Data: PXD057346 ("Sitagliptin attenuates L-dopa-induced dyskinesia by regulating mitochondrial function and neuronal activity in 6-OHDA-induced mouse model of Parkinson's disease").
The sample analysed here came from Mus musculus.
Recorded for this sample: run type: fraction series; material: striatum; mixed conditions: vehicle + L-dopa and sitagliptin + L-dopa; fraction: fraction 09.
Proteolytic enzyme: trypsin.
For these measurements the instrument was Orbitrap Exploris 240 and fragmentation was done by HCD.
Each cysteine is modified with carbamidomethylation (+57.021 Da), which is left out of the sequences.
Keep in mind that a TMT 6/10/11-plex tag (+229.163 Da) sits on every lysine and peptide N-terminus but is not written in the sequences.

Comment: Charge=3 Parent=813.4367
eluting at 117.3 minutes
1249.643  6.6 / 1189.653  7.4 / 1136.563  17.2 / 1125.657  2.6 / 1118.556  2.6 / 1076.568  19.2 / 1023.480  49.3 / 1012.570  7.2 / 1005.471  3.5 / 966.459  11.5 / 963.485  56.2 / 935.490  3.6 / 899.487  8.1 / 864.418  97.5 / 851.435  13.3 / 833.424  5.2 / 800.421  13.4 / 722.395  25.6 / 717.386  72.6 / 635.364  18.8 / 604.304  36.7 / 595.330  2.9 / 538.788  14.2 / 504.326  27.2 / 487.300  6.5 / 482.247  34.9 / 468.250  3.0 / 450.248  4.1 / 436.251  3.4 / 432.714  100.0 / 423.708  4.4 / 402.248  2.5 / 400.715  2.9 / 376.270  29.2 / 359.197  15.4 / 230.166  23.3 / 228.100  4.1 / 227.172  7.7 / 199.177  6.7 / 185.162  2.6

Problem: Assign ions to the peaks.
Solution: 376.270 (y(1)+), 504.326 (y(2)+), 635.364 (y(3)+), 722.395 (y(4)+), 851.435 (y(5)+), 966.459 (y(6)+), 1023.480 (y(7)+), 1136.563 (y(8)+), 1249.643 (y(9)+), 402.248 (b(2)+), 604.304 (b(4)+), 717.386 (b(5)+), 864.418 (b(6)+), 963.485 (b(7)+), 1076.568 (b(8)+), 1189.653 (b(9)+), 487.300 (y(2)-NH3+), 833.424 (y(5)-H2O+), 1005.471 (y(7)-H2O+), 1118.556 (y(8)-H2O+), 800.421 (b(6)-CH4SO+), 899.487 (b(7)-CH4SO+), 1012.570 (b(8)-CH4SO+), 1125.657 (b(9)-CH4SO+), 935.490 (a(7)+), 199.177 (internal-LL-CO), 227.172 (internal-LL), 230.166 (tag ion)

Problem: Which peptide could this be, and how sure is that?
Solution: TASDLM[Oxidation]VLLLLGDESMQK 0.99

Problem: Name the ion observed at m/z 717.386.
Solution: m/z 717.386 is assigned as b(5)+, that is, the first 5 residues (TASDL), charge 1+.

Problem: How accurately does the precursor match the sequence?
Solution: From the calculated m/z, 813.4477, an error of -13.6 ppm follows.